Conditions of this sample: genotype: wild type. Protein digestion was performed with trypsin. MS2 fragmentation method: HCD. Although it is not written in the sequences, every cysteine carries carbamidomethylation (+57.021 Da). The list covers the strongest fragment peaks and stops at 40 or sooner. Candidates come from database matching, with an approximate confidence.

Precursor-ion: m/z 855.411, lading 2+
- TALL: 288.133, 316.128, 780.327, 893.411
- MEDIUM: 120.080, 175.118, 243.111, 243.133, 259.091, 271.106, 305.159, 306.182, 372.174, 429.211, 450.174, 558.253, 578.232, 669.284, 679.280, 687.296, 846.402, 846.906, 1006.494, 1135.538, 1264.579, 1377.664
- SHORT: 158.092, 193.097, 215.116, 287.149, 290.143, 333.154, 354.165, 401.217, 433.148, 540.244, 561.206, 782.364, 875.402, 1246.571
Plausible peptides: none found
Neutral mass: 1708.807 Da